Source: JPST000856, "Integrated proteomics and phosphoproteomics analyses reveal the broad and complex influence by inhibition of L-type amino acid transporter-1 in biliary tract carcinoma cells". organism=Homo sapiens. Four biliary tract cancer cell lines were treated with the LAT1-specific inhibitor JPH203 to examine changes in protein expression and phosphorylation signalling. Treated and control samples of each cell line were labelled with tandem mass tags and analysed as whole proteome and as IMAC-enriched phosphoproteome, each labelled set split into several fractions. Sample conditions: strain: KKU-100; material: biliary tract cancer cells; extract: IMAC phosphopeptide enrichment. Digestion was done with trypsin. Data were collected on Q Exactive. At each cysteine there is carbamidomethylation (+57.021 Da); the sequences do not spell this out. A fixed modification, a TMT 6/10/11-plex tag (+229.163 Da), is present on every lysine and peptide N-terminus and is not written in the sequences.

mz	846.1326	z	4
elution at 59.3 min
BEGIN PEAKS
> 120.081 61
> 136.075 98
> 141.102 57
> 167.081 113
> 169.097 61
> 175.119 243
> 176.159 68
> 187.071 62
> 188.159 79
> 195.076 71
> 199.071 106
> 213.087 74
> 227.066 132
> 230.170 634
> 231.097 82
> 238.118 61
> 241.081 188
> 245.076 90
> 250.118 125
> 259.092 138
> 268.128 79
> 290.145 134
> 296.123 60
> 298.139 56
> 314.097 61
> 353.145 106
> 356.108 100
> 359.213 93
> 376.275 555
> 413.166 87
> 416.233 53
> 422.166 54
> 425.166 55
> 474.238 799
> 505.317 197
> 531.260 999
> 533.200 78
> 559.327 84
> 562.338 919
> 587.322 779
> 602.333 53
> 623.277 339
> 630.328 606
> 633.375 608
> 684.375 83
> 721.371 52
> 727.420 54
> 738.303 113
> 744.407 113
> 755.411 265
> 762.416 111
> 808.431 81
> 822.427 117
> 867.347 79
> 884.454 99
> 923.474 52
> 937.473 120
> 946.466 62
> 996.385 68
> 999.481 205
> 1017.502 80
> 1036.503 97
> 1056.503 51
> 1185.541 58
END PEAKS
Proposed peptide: EDLPAEN(+0.98)GET(+79.97)KT(+79.97)EESPASDEAGEK - fairly confident, 85% / something unlisted - doubtful, 15%
Modified residues: deamidation on N7, phosphorylation on T10 and phosphorylation on T12 | Chemical formula: C126[13C]12H222N29[15N]3O61P2 | Calculated mass: 3380.5042 Da | Bonds covered: 14 of 23 | Source protein: Non-histone chromosomal protein HMG-14 (HMGN1, P05114) | Protein positions: 72-95 | Protein's organism: Homo sapiens
Ions assigned:
* 141.102 = internal PA-CO
* 169.097 = internal PA
* 187.071 = internal GE
* 227.066 = internal EN(+0.98)-H2O
* 230.170 = cleaved tag
* 231.097 = internal EE-CO
* 241.081 = internal EE-H2O
* 245.076 = internal EN(+0.98)
* 259.092 = internal EE
* 298.139 = internal PAE
* 359.213 = b1
* 376.275 = y1
* 413.166 = internal PAEN(+0.98)
* 474.238 = b2
* 505.317 = y2
* 559.327 = a3
* 562.338 = y3
* 587.322 = b3
* 633.375 = y4
* 684.375 = b4
* 727.420 = a5
* 744.407 = y5-H2O
* 755.411 = b5
* 762.416 = y5
* 884.454 = b6
* 946.466 = y7-H2O
* 999.481 = b7
* 1017.502 = y8-H2O
* 1056.503 = b8
* 1185.541 = b9